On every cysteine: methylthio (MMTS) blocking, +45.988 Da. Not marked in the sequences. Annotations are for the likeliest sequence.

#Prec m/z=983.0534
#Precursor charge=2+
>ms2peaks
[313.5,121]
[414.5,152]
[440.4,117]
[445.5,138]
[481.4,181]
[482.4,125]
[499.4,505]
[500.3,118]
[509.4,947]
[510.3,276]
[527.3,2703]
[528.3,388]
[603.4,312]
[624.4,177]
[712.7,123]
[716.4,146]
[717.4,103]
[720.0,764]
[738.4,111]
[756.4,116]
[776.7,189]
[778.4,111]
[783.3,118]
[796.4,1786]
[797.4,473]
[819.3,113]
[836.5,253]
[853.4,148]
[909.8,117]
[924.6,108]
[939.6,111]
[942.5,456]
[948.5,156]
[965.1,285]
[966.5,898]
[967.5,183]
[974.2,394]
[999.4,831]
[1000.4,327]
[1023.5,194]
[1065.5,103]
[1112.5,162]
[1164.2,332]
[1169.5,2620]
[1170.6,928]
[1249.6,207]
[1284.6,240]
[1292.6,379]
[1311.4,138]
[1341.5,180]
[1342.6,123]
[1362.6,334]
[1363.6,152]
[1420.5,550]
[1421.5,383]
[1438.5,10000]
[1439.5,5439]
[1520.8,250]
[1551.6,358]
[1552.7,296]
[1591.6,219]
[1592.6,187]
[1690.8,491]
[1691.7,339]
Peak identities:
b5-H2O	509.4
b5	527.3
b5 isotope	528.3
y6	603.4
y15++	720.0
b8	796.4
b8 isotope	797.4
b9-NH3	836.5
y9	942.5
b10	966.5
b10 isotope	967.5
precursor-H2O++	974.2
y10	999.4
y10 isotope	1000.4
y12	1169.5
y12 isotope	1170.6
b13	1249.6
y13	1284.6
b14	1362.6
b14 isotope	1363.6
y15-H2O	1420.5
y15	1438.5
y15 isotope	1439.5
b16	1520.8
y16	1551.6
y16 isotope	1552.7
b17	1591.6
b17 isotope	1592.6
b18	1690.8
b18 isotope	1691.7
Rank 1: KATLIPGDGIGPEISAAVQK (confidence 0.99)
Modifications: none
Formula: C87H149N23O28
Calculated monoisotopic mass: 1964.0942 Da
Error: -1.0 ppm
Explained intensity: 85%
Cleavages seen: 11 of 19
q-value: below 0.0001
From protein: Isocitrate dehydrogenase [NAD] subunit, mitochondrial (BEMITA_LOCUS4779, A0A9P0A730)
Location: 25-44
Stretches of unproven order: K1-L4, P6-G7, G9-I10, P12-E13, S15-A16, Q19-K20

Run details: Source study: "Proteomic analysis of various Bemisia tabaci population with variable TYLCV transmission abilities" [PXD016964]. The origin of the sample is Bemisia tabaci. Conditions of this sample: material: whole adult insects; medium: cotton seedlings. Proteins were proteolysed with trypsin. The instrument was LTQ Orbitrap Velos. Fragment m/z values are accurate only to about 0.5.